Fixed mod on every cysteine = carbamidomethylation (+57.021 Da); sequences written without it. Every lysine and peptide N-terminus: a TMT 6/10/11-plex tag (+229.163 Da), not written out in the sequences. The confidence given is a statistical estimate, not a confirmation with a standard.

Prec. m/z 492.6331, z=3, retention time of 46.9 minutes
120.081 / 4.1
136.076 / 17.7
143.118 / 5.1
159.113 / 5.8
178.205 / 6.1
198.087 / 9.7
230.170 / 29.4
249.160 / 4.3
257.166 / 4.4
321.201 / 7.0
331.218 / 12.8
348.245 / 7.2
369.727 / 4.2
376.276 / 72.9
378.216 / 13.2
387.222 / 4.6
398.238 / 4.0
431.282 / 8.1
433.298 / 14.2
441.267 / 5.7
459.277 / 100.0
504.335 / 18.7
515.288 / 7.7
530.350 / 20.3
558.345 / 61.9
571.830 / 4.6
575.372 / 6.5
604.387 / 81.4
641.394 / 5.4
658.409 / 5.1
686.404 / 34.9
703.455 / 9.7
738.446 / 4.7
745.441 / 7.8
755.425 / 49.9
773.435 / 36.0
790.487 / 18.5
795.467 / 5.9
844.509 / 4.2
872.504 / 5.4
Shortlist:
  TQVQSVIDK: high
Modifications: only the fixed ones; Chemical formula: C59[13C]8H116N14[15N]2O20; Intensity explained: 78%; Bonds covered: 7 of 8; Protein: Apolipoprotein A-I (Apoa1, Q00623); Position in protein: 248-256; Species: Mus musculus; Precursor neutral mass: 1474.877 Da; Order not shown by the fragments: I7-D8
Labelled peaks:
m/z 230.170: whole tag
m/z 331.218: b1+
m/z 376.276: y1+
m/z 431.282: a2+
m/z 441.267: b2-H2O+
m/z 459.277: b2+
m/z 530.350: a3+
m/z 558.345: b3+
m/z 604.387: y3+
m/z 658.409: a4+
m/z 686.404: b4+
m/z 703.455: y4+
m/z 738.446: p++
m/z 745.441: a5+
m/z 755.425: b5-H2O+
m/z 773.435: b5+
m/z 790.487: y5+
m/z 844.509: a6+
m/z 872.504: b6+

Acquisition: The sample was sourced from Mus musculus. Recorded for this sample: run type: fraction series; material: liver; genotype: Hlcs floxed; time: 24 h fasted; tmt mix: eGFP-injected control and iCre-injected Hlcs liver knockout; fraction: 5. The proteins had been digested by trypsin. The measurements used Orbitrap Fusion Lumos as the mass spectrometer and HCD for fragmentation.